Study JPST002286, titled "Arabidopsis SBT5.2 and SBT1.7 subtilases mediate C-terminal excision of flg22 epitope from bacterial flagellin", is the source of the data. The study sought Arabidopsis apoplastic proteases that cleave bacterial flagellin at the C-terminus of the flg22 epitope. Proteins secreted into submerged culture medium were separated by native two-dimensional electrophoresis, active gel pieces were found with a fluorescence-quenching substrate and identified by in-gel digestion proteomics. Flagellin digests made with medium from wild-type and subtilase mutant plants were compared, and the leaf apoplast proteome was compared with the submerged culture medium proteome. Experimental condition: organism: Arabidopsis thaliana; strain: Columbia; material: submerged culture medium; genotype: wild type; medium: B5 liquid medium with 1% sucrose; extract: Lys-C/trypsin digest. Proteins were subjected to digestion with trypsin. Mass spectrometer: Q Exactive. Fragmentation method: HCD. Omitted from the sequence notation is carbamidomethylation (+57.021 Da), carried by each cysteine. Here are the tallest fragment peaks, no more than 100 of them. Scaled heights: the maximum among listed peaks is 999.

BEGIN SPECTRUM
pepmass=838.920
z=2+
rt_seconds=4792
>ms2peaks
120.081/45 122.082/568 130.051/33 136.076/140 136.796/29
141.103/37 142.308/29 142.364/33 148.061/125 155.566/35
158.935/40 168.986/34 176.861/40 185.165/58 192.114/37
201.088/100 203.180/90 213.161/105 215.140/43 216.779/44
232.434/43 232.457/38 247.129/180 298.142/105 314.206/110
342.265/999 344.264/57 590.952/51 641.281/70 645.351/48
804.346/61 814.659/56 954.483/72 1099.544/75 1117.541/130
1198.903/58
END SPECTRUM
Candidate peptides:
  VLTPAEIDDYLAEVE (fairly confident, 90%)
Chemical formula: C75H117N15O28
Calculated mass: 1675.8192 Da
Matched intensity: 31%
Bonds covered: 6 of 14
Order taken from the database: V1-L2, P4-D9, L11-E13
Interpreted peaks: 148.061 y1 | 247.129 y2 | 213.161 b2 | 314.206 b3 | 954.483 b9 | 1117.541 b10 | 130.051 y1-H2O | 1099.544 b10-H2O | 185.165 a2 | 298.142 int PAE | 641.281 int PAEIDD | 136.076 Imm-Y